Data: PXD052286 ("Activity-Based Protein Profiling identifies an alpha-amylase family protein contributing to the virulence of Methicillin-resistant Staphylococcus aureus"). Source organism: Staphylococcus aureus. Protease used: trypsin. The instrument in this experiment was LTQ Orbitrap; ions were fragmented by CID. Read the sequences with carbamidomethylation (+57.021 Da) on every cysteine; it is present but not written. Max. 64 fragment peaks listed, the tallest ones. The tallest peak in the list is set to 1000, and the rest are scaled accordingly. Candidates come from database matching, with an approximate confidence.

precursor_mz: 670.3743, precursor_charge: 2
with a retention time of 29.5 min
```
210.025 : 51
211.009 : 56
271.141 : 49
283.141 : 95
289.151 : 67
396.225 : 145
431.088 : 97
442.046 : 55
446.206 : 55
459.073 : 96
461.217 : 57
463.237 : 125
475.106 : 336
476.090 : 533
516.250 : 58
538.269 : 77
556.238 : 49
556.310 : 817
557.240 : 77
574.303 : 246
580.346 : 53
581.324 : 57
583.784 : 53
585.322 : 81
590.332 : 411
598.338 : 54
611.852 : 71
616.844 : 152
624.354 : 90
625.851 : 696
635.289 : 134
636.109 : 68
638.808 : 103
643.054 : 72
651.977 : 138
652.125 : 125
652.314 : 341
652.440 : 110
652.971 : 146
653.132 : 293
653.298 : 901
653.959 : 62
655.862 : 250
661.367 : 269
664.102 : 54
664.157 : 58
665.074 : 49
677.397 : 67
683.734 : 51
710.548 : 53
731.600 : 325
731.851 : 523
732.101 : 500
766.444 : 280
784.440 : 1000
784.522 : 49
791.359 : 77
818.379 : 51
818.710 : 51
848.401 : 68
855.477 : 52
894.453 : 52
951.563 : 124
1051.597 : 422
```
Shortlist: {"LGSMGKPLPGIQAA": "near certain"}
Mods: none
Theoretical neutral mass: 1338.7330 Da
Intensity explained: 41%
Bond coverage: 8 of 13
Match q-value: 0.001
Measured neutral mass: 1338.734 Da
Specificity: one end was not made by the enzyme
Order taken from the database: L1-G2, S3-M4, P7-L8, P9-I11
Fragment matches: 289.151 = y3; 556.310 = y6; 766.444 = y8; 951.563 = y10; 585.322 = y12^2; 446.206 = b5; 574.303 = b6; 784.440 = b8; 1051.597 = b11; 590.332 = b12^2; 625.851 = b13^2; 271.141 = y3-H2O; 581.324 = b12-H2O^2; 616.844 = b13-H2O^2; 661.367 = precursor-H2O^2; 396.225 = PGIQ internal